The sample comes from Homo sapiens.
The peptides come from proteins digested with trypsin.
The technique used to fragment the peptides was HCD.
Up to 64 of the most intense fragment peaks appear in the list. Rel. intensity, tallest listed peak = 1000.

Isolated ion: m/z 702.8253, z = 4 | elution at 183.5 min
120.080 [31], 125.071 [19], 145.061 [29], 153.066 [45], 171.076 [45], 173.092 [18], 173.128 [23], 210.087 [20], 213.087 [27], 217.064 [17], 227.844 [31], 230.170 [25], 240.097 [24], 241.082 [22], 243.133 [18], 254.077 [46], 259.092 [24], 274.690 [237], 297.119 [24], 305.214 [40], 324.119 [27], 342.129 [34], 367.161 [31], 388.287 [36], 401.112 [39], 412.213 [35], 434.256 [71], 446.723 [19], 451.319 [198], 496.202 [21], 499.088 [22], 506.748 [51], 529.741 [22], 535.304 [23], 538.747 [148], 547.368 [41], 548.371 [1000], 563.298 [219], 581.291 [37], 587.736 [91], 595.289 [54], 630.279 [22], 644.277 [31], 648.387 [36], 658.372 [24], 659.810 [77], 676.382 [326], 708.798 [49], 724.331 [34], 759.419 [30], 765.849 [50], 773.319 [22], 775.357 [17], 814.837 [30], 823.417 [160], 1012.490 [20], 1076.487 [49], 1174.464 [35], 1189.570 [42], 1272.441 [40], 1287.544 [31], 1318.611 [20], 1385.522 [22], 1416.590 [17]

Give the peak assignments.
451.319 y1
548.371 y2
274.690 y2^2
434.256 b1
563.298 b2
676.382 b3
823.417 b4
1272.441 b7
1385.522 b8
658.372 b3-H2O
759.419 b4-CH4SO
1174.464 b7-H3PO4
1287.544 b8-H3PO4
1416.590 b9-H3PO4
535.304 a2
648.387 a3
145.061 GS internal
173.092 TA internal
241.082 EE-H2O internal
243.133 EL internal
259.092 EE internal
305.214 whole tag

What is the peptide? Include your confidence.
[TMTpro]-EELM[Oxidation]S[Phospho]S[Phospho]DLEETAGSTSIPK[TMTpro] (prob. 0.99)